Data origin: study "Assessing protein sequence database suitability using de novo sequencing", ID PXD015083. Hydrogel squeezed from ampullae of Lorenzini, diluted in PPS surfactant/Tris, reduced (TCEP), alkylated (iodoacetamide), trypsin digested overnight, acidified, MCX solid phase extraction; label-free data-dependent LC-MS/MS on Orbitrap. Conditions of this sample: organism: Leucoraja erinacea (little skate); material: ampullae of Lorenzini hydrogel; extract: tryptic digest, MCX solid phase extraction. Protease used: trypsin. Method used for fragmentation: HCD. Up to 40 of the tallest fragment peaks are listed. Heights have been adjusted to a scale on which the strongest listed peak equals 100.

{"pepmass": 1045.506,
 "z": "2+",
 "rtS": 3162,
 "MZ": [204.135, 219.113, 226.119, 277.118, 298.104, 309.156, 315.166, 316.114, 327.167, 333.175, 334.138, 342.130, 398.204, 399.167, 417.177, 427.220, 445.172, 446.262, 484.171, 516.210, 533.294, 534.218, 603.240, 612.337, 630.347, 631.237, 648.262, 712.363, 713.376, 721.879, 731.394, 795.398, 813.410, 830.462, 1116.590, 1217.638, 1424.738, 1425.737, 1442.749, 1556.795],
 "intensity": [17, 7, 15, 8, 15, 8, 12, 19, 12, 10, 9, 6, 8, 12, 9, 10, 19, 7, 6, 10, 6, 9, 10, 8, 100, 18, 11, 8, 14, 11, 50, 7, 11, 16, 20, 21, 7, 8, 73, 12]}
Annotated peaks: {"204.135": "y2", "333.175": "y3", "446.262": "y4", "533.294": "y5", "630.347": "y6", "731.394": "y7", "830.462": "y8", "1116.590": "y11", "1217.638": "y12", "1442.749": "y14", "721.879": "y14++", "1556.795": "y15", "316.114": "b3", "534.218": "b5", "648.262": "b6", "315.166": "y3-H2O", "612.337": "y6-H2O", "713.376": "y7-H2O", "1424.738": "y14-H2O", "298.104": "b3-H2O", "445.172": "b4-H2O", "516.210": "b5-H2O", "631.237": "b6-NH3", "219.113": "internal FA", "226.119": "internal PQ", "277.118": "internal EF", "309.156": "internal PQT-H2O", "327.167": "internal PQT", "334.138": "internal GEF", "398.204": "internal PQTA", "427.220": "internal PSLE", "1425.737": "y14-H2O isotope"}
Best candidate: EGEFANPQTASQVTPSLEGK [99%]
PTMs: none; Calculated mass: 2088.9964 Da; Cleavages seen: 12 of 19; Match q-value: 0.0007; Protein: Transcobalamin 1 (TCN1, A0A0B4UD87); Measured neutral mass: 2088.997 Da; Order not shown by the fragments: E1-E3, F4-A5, P7-Q8, A10-Q12, G19-K20